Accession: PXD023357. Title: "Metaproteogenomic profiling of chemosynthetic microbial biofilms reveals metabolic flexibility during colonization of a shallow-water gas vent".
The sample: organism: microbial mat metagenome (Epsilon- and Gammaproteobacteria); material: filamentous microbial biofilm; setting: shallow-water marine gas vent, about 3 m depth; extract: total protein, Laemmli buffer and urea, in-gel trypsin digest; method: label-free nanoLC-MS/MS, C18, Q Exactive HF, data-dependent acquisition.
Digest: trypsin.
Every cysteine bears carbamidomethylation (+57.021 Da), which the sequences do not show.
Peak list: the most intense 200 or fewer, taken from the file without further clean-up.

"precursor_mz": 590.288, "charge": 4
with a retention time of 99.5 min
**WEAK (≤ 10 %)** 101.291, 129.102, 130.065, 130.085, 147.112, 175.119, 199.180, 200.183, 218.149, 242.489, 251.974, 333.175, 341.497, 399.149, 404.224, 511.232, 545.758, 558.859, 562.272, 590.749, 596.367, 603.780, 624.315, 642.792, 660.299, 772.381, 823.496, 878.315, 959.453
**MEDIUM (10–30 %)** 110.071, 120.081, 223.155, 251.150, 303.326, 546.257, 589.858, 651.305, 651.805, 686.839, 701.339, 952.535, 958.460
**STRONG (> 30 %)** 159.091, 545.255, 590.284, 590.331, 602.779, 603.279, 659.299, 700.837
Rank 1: HLMEISQNHNPVWINPDDAK
Match confidence: high
Modifications: none
Intensity explained: 72%
Backbone bonds with an ion: 12 of 19
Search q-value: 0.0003
Measured neutral mass: 2357.123 Da
Order taken from the database: H1-L2, M3-E4, S6-N10, P16-D17
Annotated peaks:
  110.071 imm(H)
  129.102 y1-H2O
  130.085 y1-NH3
  147.112 y1
  159.091 imm(W)
  218.149 y2
  223.155 a2
  251.150 b2
  333.175 y3
  399.149 int(PDDA)
  511.232 b4
  545.255 y5
  546.257 y5 iso1
  590.284 prec^4
  602.779 b10^2
  603.279 b10^2 iso1
  603.780 b10^2 iso2
  624.315 b5
  642.792 b11-NH3^2
  651.305 b11^2
  651.805 b11^2 iso1
  659.299 y6
  660.299 y6 iso1
  700.837 b12^2
  701.339 b12^2 iso1
  772.381 y7
  958.460 y8